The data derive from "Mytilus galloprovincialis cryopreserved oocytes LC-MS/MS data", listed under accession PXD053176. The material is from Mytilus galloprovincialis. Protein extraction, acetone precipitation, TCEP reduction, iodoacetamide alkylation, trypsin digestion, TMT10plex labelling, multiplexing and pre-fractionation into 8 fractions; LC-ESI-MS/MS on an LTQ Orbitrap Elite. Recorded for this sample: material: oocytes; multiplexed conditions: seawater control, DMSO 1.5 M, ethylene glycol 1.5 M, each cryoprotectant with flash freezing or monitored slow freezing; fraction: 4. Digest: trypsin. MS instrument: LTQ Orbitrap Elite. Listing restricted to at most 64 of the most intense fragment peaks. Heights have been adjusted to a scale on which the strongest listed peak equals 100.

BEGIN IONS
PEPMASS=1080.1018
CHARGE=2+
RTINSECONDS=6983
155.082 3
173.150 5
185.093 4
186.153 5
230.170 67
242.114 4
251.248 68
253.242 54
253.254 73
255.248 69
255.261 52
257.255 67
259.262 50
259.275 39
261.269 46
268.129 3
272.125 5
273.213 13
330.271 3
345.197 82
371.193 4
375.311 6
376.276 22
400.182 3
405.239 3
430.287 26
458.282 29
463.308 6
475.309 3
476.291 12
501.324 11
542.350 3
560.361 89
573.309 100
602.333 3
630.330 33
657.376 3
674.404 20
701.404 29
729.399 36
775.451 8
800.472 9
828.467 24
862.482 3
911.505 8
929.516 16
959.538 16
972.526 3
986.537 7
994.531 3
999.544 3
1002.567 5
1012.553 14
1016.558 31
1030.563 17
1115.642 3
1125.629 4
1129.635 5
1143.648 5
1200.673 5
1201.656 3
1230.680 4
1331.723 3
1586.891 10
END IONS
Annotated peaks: 376.276 (y1); 463.308 (y2); 560.361 (y3); 674.404 (y4); 775.451 (y5); 862.482 (y6); 959.538 (y7); 1016.558 (y8); 1129.635 (y9); 1230.680 (y10); 1586.891 (y14); 345.197 (b1); 458.282 (b2); 573.309 (b3); 630.330 (b4); 729.399 (b5); 828.467 (b6); 929.516 (b7); 1030.563 (b8); 1143.648 (b9); 1200.673 (b10); 542.350 (y3-H2O); 657.376 (y4-NH3); 911.505 (b7-H2O); 1012.553 (b8-H2O); 1125.629 (b9-H2O); 430.287 (a2); 602.333 (a4); 701.404 (a5); 800.472 (a6); 1002.567 (a8); 155.082 (int GP); 185.093 (int PS); 242.114 (int GPS); 272.125 (int N[Deamidated]GV); 371.193 (int N[Deamidated]GVV); 400.182 (int PSTN); 230.170 (cleaved tag)
Potential peptides:
  [TMT6plex]-DIN[Deamidated]GVVTTIGPSTNPSK[TMT6plex] (prob. 99%)
Modifications: a TMT 6/10/11-plex tag on the N-terminus, deamidation on N3 and a TMT 6/10/11-plex tag on K17 | Precursor error: +0.2 ppm | Matched intensity: 55% | Bonds covered: 16 of 16 | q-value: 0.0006 | From protein: Hemicentin (MGAL_10B047027, A0A8B6FU41) | Protein positions: 68-84 | Taxon: Mytilus galloprovincialis | Observed mass: 2158.189 Da